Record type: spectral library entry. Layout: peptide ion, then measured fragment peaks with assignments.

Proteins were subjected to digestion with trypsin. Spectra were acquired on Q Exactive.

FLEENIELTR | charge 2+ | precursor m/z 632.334
103.055 = 3
119.082 = 7
120.081 = 100 [imm(F)]
136.076 = 63
175.119 = 22 [y1]
200.140 = 4 [NI-28 internal]
203.103 = 7
215.139 = 7 [LT internal]
228.134 = 4 [NI internal]
230.114 = 10
233.165 = 53 [a2]
241.081 = 5
243.134 = 5 [LE internal]
249.160 = 41
259.139 = 4 [y2-17]
261.160 = 16 [b2]
276.167 = 4 [y2]
277.155 = 7
288.202 = 4
311.172 = 3
355.124 = 5 [EEN-18 internal]
357.177 = 5 [ENI internal]
373.136 = 4 [EEN internal]
389.251 = 11 [y3]
440.211 = 3
518.293 = 18 [y4]
529.347 = 8
569.241 = 5
658.390 = 17
745.418 = 23 [y6]
757.457 = 23
856.446 = 4 [y7-18]
868.487 = 6
874.462 = 31 [y7]
885.520 = 6
985.496 = 10 [y8-18]
986.568 = 53
988.557 = 3
1003.505 = 78 [y8]
1116.590 = 13 [y9]
Confidence: very high, 99%

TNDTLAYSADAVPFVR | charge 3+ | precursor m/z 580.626
110.072 = 2
120.081 = 8 [imm(F)]
129.066 = 3
129.103 = 2
131.082 = 4 [SA-28 internal]
136.076 = 31 [imm(Y)]
158.092 = 3 [y1-17]
159.077 = 8 [SA internal]
169.097 = 5
175.119 = 18 [y1]
187.071 = 5 [AD internal]
187.144 = 3 [TL-28 internal]
207.113 = 3
215.139 = 2 [TL internal]
216.098 = 5 [b2]
217.134 = 12 [PF-28 internal]
233.092 = 3
233.165 = 2
245.128 = 14 [PF internal]
257.161 = 5 [y2-17]
274.104 = 6 [SAD internal]
274.187 = 5 [y2]
313.115 = 3 [b3-18]
331.125 = 7 [b3]
404.228 = 3 [y3-17]
414.160 = 4 [b4-18]
421.255 = 10 [y3]
432.172 = 4 [b4]
501.285 = 12 [y4-17]
518.309 = 100 [y4]
527.245 = 4 [b5-18]
598.282 = 6 [b6-18]
616.292 = 2 [b6]
617.377 = 9 [y5]
636.384 = 6
688.415 = 16 [y6]
803.442 = 16 [y7]
874.467 = 3
880.498 = 5
961.506 = 4 [y9]
Confidence: very high, 99%

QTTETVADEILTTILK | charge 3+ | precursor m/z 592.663
102.056 = 50 [imm(E)]
129.103 = 27 [y1-18]
130.087 = 28 [y1-17]
147.113 = 49 [y1]
185.092 = 28 [TT-18 internal]
187.071 = 27 [AD internal]
187.144 = 21 [y3^2]
195.077 = 17
197.129 = 17 [LT-18 internal]
199.181 = 19
203.103 = 17 [TT internal]
212.103 = 15 [b2-18]
213.088 = 17 [b2-17]
215.140 = 30 [LT internal]
217.083 = 14 [DE-28 internal]
230.114 = 23 [b2]
239.095 = 21
245.078 = 40 [DE internal]
260.198 = 58 [y2]
280.166 = 19
285.011 = 59
298.177 = 79 [LTT-18 internal]
299.063 = 27
314.134 = 31 [b3-17]
316.187 = 16 [LTT internal]
355.071 = 84
411.261 = 32
429.270 = 16 [ILTT internal]
474.329 = 24 [y4]
525.233 = 29
526.218 = 24
543.245 = 33 [b5-18]
561.252 = 23 [b5]
575.378 = 70 [y5]
624.301 = 15
625.283 = 20
688.463 = 100 [y6]
801.545 = 23 [y7]
883.380 = 16
957.419 = 15 [b9-18]
Confidence: very high, 99%